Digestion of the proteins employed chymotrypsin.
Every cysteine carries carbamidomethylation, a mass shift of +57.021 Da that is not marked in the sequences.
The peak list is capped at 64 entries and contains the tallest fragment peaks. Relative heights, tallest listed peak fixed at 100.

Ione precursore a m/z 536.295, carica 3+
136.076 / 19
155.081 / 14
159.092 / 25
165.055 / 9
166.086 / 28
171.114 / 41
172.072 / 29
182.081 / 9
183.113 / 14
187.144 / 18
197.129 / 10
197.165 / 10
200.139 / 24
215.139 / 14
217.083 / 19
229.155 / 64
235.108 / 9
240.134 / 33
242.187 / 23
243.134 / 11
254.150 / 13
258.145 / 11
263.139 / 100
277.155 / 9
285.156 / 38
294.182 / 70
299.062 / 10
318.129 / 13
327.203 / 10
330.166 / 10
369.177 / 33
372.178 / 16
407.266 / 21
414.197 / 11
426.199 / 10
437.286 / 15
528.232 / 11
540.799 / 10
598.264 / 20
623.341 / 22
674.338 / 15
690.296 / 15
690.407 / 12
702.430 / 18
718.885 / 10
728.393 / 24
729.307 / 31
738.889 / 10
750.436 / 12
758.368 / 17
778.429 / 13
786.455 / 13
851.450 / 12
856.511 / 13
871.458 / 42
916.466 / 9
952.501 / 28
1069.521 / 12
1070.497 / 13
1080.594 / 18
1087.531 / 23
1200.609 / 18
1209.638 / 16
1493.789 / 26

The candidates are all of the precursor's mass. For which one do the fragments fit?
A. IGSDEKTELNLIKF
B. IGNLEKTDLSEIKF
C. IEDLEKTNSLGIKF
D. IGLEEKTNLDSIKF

IGNLEKTDLSEIKF, option B. b and y ions matched to peaks: 9 for A, 15 for B, 7 for C and 7 for D.

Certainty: 99%
Fragment ions: y1 166.086, b2 171.114, y2-NH3 277.155, b3 285.156, y2 294.182, int. TDL 330.166, y3 407.266, int. GNLE 414.197, y9 2+ 540.799, y5 623.341, y12 2+ 718.885, y13-NH3 2+ 738.889, y7 851.450, b8 871.458, y8 952.501, y9 1080.594, b11 1200.609, y10 1209.638, y13 1493.789